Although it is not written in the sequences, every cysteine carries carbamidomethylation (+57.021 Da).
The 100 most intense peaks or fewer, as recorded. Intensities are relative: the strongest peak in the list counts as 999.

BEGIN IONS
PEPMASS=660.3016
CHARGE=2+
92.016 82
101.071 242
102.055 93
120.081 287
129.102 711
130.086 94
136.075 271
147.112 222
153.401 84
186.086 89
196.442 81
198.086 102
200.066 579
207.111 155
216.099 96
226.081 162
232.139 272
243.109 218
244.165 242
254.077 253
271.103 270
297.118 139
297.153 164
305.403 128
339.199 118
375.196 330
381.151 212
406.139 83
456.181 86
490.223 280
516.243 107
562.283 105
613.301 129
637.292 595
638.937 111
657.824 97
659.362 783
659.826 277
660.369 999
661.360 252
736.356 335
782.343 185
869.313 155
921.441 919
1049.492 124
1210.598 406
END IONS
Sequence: (fo)-NGAQGQVFDGGNK, 80%
Observed mass: 1318.589 Da
Fragment assignments: 101.071 = imm(Q), 120.081 = imm(F), 129.102 = y1-H2O, 130.086 = y1-NH3, 147.112 = y1, 186.086 = int. QG, 200.066 = b2, 243.109 = a3, 254.077 = b3-NH3, 271.103 = b3, 375.196 = y4, 381.151 = b4-H2O, 456.181 = b5, 490.223 = y5, 516.243 = y10-H2O^2+, 637.292 = y6, 736.356 = y7, 921.441 = y9, 1049.492 = y10

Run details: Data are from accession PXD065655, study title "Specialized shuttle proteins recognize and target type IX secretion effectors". Sample organism: Flavobacterium johnsoniae. Conditions of this sample: strain: CJ1827 (streptomycin-resistant derivative of ATCC 17061); material: cell lysate; medium: Casitone Yeast Extract (CYE); extract: anti-GFP co-immunoprecipitation after DSSO cross-linking. Enzyme used for proteolysis: trypsin. Instrument for these spectra: Q Exactive Plus. Where isotope peaks gave a fragment's charge, it was converted to its singly charged m/z.